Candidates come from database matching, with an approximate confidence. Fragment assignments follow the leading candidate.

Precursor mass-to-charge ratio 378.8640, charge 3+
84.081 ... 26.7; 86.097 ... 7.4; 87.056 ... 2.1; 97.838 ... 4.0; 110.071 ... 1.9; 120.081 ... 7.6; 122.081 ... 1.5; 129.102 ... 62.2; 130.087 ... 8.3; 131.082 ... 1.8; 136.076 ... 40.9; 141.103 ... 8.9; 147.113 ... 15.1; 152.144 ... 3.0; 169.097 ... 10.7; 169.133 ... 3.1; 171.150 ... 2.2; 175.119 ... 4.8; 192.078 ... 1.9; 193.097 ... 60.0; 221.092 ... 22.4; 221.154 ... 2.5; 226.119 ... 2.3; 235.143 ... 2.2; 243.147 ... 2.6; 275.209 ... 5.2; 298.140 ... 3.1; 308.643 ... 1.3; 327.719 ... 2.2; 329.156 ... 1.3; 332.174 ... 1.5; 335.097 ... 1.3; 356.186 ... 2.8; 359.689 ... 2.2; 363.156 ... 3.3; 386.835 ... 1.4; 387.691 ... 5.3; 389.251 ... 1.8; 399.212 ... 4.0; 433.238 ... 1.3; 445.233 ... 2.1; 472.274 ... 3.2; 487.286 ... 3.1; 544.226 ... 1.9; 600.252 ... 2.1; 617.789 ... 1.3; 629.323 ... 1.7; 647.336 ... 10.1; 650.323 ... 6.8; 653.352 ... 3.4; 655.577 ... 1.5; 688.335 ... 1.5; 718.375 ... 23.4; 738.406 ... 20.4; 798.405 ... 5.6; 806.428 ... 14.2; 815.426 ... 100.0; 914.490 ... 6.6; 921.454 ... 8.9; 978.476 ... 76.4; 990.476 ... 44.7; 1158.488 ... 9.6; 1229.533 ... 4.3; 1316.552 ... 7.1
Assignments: 147.113 is y1 +K | 275.209 is y2 +K | 389.251 is y3 +N | 647.336 is y5 +EE | 718.375 is y6 +A | 359.689 is y6++ | 815.426 is y7 +P | 914.490 is y8 +V | 221.092 is b2 +GY | 129.102 is y1-H2O | 130.087 is y1-NH3 | 629.323 is y5-H2O | 798.405 is y7-NH3 | 399.212 is y7-H2O++ | 193.097 is a2 | 141.103 is internal-PA-CO | 169.097 is internal-PA | 243.147 is internal-NK | 298.140 is internal-PAE | 84.081 is K-NH3 immonium | 87.056 is N immonium | 136.076 is Y immonium
Best match: GYVPAEENKK
Match confidence: 0.99
Other candidates: none close
Formula: C50H79N13O17
Error: -1.3 ppm
Matched intensity: 60%
Backbone bonds with an ion: 7 of 9
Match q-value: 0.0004
From protein: DNA-directed RNA polymerase subunit alpha (rpoA, A0A1J7BX58)
Protein positions: 151-160
Measured neutral mass: 1133.570 Da

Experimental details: The biological material was derived from Flavobacterium johnsoniae. Recorded for this sample: strain: CJ1827 (streptomycin-resistant derivative of ATCC 17061); material: cell lysate; medium: Casitone Yeast Extract (CYE); extract: anti-GFP co-immunoprecipitation after DSSO cross-linking. Protease for the digest: trypsin. Instrument = Q Exactive Plus. Multiply charged fragments may be listed at their singly charged m/z, since the data were charge-deconvoluted.